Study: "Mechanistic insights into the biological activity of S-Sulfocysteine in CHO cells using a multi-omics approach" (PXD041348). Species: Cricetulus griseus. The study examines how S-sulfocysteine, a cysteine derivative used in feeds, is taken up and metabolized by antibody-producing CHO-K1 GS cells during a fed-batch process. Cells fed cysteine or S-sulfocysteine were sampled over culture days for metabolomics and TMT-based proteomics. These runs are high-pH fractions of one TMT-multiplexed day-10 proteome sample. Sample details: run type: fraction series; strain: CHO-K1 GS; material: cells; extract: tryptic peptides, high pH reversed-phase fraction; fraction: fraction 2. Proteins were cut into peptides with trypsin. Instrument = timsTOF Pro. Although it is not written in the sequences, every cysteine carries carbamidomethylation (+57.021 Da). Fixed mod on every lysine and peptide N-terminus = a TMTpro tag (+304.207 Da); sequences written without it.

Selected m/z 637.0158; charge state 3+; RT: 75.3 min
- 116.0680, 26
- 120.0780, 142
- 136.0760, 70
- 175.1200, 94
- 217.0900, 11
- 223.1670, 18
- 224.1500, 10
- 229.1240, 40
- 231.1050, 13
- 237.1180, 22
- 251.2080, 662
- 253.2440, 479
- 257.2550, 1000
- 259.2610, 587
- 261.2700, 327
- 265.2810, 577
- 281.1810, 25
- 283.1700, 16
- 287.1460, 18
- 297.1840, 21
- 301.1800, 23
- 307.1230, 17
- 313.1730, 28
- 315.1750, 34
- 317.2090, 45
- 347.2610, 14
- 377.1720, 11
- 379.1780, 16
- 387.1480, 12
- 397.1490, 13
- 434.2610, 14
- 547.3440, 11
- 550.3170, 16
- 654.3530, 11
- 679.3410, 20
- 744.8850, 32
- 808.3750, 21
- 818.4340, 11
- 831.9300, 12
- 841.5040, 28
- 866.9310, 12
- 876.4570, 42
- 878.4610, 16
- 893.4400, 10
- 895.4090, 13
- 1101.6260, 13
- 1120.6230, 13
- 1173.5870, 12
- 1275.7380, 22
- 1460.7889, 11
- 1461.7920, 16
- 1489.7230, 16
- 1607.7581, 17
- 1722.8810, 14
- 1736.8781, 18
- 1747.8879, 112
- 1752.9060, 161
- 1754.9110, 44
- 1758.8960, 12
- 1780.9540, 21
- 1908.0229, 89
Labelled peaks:
y1+	175.1200
y5+	679.3410
y6+	808.3750
y7+	895.4090
b7++	744.8850
b8++	818.4340
Imm-F	120.0780
Imm-Y	136.0760
Candidate: NYKSEEEFVR
Chance of being right: 0.90
Molecular formula: C73[13C]14H135N17[15N]4O26
Protein: Lysine--tRNA ligase (KARS1, P37879)
Position in protein: 162-171
Taxon: Cricetulus griseus
Order taken from the database: N1-K3